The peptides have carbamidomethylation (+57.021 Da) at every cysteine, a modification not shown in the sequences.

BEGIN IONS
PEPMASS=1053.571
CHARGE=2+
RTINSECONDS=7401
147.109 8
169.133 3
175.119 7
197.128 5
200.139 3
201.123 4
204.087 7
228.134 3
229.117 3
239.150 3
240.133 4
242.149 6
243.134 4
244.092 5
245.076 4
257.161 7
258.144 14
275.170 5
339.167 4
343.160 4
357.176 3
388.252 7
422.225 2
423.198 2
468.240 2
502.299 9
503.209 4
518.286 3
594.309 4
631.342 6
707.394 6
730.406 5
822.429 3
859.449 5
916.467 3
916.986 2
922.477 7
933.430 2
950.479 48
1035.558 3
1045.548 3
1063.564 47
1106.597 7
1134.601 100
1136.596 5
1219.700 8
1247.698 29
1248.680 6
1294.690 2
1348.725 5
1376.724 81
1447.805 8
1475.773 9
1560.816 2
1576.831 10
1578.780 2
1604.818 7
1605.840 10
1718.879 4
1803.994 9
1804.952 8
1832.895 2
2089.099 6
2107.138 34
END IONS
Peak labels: 275.170: y2, 388.252: y3, 502.299: y4, 631.342: y5, 730.406: y6, 859.449: y7, 422.225: b3, 594.309: b5, 707.394: b6, 950.479: b8, 1063.564: b9, 1134.601: b10, 1247.698: b11, 1376.724: b12, 1604.818: b14, 1718.879: b15, 257.161: y2-H2O, 258.144: y2-NH3, 1045.548: b9-H2O, 1106.597: a10, 1348.725: a12, 1576.831: a14, 200.139: int LN-CO, 201.123: int EV-CO, 228.134: int LN, 229.117: int EV, 242.149: int LQ, 243.134: int EL, 244.092: int NE, 339.167: int LNE-H2O, 343.160: int VEN, 357.176: int LNE
Call: RHQTALNELALEVENLQK
Posterior probability: 99%
Modified residues: none
Share of listed intensity explained: 71%
Cleavages seen: 12 of 17
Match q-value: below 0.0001
Measured neutral mass: 2105.127 Da
Order not shown by the fragments: R1-Q3, T4-A5, N7-E8, Q17-K18

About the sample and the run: Taxonomy: Schistosoma mansoni. The peptides result from digestion with trypsin.